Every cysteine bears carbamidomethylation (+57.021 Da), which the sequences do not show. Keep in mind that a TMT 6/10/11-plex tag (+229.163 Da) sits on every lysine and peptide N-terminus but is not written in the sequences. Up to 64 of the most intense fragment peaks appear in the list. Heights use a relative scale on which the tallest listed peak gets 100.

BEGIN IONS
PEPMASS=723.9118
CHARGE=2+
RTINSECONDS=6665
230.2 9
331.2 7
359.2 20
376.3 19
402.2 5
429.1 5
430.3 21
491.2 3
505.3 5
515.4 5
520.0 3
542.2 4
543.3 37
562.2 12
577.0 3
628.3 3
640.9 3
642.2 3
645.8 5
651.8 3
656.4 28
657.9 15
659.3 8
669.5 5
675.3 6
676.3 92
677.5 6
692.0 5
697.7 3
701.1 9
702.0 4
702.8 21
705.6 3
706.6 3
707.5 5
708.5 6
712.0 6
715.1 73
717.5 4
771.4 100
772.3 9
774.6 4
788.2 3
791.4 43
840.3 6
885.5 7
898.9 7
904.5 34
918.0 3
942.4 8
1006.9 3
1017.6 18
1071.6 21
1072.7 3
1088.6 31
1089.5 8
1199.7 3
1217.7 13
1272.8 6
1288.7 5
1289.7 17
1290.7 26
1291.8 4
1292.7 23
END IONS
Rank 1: EALIDNGEK
Confidence: 0.99
Mods: only the fixed ones
Chemical formula: C57[13C]8H109N13[15N]2O21
Precursor mass error: -2.8 ppm
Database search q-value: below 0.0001
Measured neutral mass: 1445.809 Da
Assigned peaks: a1 at 331.2, b1 at 359.2, y1 at 376.3, a2 at 402.2, b2 at 430.3, y2 at 505.3, a3 at 515.4, b3 at 543.3, y3 at 562.2, b4 at 656.4, y4-NH3 at 659.3, y4 at 676.3, y4+i at 677.5, p-H2O(2+) at 715.1, b5 at 771.4, b5+i at 772.3, y5 at 791.4, b6 at 885.5, y6 at 904.5, b7 at 942.4, y7 at 1017.6, b8 at 1071.6, b8+i at 1072.7, y8 at 1088.6, y8+i at 1089.5

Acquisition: Sampled organism(s): Rattus norvegicus. Recorded for this sample: strain: Han Wistar (RjHan:WI); time: 12 weeks on diet; diet: CDAA and CSAA animals mixed in one TMT plex. The sample was digested using trypsin. Data were collected with CID fragmentation on Orbitrap Fusion Lumos. Fragment masses are of low resolution, good to about 0.5 m/z.